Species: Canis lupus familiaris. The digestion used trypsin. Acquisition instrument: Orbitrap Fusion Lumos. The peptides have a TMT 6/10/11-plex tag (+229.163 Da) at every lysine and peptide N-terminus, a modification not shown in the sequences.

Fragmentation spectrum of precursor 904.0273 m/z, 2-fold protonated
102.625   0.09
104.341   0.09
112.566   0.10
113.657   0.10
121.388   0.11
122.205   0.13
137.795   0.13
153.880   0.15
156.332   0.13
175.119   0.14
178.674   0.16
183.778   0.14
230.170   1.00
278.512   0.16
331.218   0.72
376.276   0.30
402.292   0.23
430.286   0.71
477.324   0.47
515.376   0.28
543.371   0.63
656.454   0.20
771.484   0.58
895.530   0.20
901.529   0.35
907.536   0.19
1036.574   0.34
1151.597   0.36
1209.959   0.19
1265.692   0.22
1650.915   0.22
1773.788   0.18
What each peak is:
230.170  tag ion
331.218  b1
376.276  y1
402.292  a2
430.286  b2
477.324  y2
515.376  a3
543.371  b3
656.454  b4
771.484  b5
907.536  y6
1036.574  y7
1151.597  y8
Candidate sequences: {"TVIIDELTSETK": "very high"}
Molecular formula: C74[13C]8H141N15[15N]2O27; Error: +0.5 ppm; Bond coverage: 8 of 11; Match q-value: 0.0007